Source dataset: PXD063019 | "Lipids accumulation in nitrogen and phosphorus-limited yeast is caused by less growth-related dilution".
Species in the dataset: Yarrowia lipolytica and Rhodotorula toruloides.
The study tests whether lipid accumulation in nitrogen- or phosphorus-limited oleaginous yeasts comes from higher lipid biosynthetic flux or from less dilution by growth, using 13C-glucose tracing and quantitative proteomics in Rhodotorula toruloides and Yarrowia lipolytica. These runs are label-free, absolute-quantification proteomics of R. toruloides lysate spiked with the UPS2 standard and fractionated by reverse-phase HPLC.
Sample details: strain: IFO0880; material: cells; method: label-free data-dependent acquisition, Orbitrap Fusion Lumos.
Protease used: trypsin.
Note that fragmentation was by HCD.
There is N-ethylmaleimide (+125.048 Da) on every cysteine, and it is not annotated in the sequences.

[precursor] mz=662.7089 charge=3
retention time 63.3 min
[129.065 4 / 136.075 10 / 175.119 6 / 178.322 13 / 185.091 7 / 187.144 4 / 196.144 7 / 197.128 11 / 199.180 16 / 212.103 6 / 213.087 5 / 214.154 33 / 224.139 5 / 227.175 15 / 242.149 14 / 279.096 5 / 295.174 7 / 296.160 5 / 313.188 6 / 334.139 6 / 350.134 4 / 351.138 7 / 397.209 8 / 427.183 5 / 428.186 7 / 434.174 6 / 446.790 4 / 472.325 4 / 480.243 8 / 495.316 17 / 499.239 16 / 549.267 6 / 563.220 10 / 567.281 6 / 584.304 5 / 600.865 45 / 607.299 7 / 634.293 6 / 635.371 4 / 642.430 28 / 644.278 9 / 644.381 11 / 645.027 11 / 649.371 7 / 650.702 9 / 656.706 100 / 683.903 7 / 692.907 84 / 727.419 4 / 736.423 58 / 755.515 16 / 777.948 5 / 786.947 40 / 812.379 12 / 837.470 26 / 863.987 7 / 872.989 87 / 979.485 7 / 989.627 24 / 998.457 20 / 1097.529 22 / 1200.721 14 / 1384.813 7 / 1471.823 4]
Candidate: QIATTSPSPNPHIGLLLAR
Probability: 99%
Also possible: none in contention
Chemical formula: C88H148N26O26 | Precursor mass error: -0.5 ppm | Explained intensity: 75% | Backbone bonds with an ion: 13 of 18 | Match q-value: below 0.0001 | Observed mass: 1985.105 Da | Specificity: one end was not made by the enzyme
Ion assignments: 175.12 y1 +R; 472.33 y4 +LLA; 642.43 y6 +GL; 755.52 y7 +I; 446.79 y8 2+ +H; 989.63 y9 +P; 495.32 y9 2+; 1200.72 y11 +PN; 600.87 y11 2+; 644.38 y12 2+ +S; 1384.81 y13 +P; 692.91 y13 2+; 736.42 y14 2+ +S; 786.95 y15 2+ +T; 837.47 y16 2+ +T; 872.99 y17 2+ +A; 242.15 b2 +QI; 313.19 b3 +A; 635.37 y12-H2O 2+; 683.90 y13-H2O 2+; 727.42 y14-H2O 2+; 777.95 y15-H2O 2+; 863.99 y17-H2O 2+; 224.14 b2-H2O; 295.17 b3-H2O; 296.16 b3-NH3; 397.21 b4-NH3; 584.30 b6-H2O; 979.49 b10-H2O; 607.30 b12-H2O 2+; 214.15 a2; 656.71 prec-H2O 3+; 185.09 int. SP; 199.18 int. LL-CO; 212.10 int. PN; 227.18 int. LL